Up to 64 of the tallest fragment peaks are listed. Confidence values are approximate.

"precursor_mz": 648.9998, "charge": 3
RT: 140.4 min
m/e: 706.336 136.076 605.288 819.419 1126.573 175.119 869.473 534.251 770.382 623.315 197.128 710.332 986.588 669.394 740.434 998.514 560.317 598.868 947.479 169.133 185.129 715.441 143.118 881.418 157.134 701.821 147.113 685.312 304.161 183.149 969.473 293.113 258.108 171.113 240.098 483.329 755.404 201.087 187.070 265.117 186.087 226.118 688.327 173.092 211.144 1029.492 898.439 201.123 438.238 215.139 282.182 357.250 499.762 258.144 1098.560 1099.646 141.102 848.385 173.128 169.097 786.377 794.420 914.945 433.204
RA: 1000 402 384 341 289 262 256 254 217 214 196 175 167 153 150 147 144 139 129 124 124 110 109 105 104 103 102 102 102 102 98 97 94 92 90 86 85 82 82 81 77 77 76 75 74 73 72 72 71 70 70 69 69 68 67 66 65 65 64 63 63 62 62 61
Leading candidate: K(cam)ALLGEAEEQITATEER
Match probability: 0.40
Next best: (cam)-KALLGEAEEQITATEER (0.25)
The doubt is over which residue is modified.
Marked peaks (top candidate):
- 143.118: LG-28 internal
- 157.134: AL-28 internal
- 171.113: LG internal
- 173.092: TA internal
- 175.119: y1
- 185.129: AL internal
- 187.070: GE internal
- 197.128: IT-18 internal
- 201.087: EA internal
- 215.139: IT internal
- 240.098: EQ-18 internal
- 258.108: EQ internal
- 304.161: y2
- 433.204: y3
- 483.329: b4
- 499.762: b9(2+)
- 534.251: y4
- 605.288: y5
- 669.394: b6
- 688.327: y6-18
- 706.336: y6
- 740.434: b7
- 819.419: y7
- 869.473: b8
- 947.479: y8
- 998.514: b9
- 1126.573: b10

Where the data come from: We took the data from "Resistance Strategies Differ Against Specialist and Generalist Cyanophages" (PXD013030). The sample: organism: Synechococcus; treatment: cyanophage infection. The protein sample was treated with trypsin for digestion. Data were collected with HCD fragmentation on Q Exactive.